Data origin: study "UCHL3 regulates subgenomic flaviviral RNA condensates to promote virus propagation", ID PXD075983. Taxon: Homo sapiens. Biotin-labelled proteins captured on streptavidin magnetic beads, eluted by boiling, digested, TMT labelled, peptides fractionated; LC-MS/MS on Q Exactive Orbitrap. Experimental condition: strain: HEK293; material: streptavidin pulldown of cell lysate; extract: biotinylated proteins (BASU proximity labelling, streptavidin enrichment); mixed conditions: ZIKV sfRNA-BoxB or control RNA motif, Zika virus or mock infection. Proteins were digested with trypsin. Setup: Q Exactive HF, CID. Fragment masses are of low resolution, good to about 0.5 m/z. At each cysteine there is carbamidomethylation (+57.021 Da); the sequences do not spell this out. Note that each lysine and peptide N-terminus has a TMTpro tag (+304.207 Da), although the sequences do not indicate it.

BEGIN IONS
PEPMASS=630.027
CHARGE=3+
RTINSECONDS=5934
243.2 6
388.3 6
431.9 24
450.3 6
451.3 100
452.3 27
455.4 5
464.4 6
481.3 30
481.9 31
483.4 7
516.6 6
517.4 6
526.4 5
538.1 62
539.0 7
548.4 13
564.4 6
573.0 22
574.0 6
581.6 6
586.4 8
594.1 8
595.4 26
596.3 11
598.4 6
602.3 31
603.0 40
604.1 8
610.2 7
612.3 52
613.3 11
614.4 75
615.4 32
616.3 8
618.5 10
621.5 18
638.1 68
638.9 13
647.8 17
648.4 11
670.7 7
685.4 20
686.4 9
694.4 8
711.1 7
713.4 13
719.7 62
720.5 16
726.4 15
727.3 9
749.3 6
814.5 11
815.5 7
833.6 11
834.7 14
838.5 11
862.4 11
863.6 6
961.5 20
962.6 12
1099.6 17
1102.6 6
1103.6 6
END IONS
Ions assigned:
ion	m/z
y(1)	451.3
y(2)	614.4
y(3)	685.4
y(4)	814.5
y(5)²⁺	464.4
b(4)	749.3
b(5)	862.4
b(5)²⁺	431.9
b(6)	961.5
b(6)²⁺	481.3
b(7)²⁺	538.1
b(8)²⁺	602.3
b(9)²⁺	638.1
b(10)²⁺	719.7
y(5)-H2O²⁺	455.4
b(2)-NH3	517.4
y(1) iso1	452.3
y(2) iso1	615.4
y(3) iso1	686.4
y(4) iso1	815.5
b(5) iso1	863.6
b(6) iso1	962.6
Best match: NDSQLVIEAYK
Probability correct: 99%
Formula: C72[13C]14H140N16[15N]4O26
Theoretical neutral mass: 1887.0599 Da
Bonds covered: 7 of 10
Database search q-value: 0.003
Precursor neutral mass: 1887.059 Da
Order taken from the database: N1-Q4